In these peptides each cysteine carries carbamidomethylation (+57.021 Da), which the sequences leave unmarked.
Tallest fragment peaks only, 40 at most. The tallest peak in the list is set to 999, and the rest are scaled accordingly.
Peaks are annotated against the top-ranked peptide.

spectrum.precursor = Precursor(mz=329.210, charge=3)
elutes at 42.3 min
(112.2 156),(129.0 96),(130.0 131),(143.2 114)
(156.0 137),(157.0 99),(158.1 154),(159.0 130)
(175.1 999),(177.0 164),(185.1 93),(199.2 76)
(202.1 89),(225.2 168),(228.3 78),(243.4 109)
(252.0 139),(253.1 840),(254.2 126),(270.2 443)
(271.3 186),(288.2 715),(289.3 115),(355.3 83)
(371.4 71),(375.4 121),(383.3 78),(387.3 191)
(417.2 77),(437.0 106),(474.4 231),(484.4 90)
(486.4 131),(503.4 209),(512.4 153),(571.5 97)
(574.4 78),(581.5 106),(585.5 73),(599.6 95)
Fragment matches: 158.1 = y_1-NH3, 175.1 = y_1, 253.1 = b_2-NH3, 270.2 = b_2, 288.2 = y_2, 355.3 = a_3, 383.3 = b_3, 387.3 = y_3, 437.0 = y_7++, 474.4 = y_4, 512.4 = b_4
Shortlist:
#1 LRIESVLR: 99%
Modified residues: none | Chemical formula: C43H80N14O12 | Intensity explained: 54% | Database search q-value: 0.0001 | Measured neutral mass: 984.608 Da

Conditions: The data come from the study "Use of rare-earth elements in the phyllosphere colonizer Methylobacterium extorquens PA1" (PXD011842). Sample from Methylorubrum extorquens PA1. enzyme=trypsin. The measurements used Orbitrap Fusion as the mass spectrometer and HCD for fragmentation. Fragment masses are of low resolution, good to about 0.5 m/z.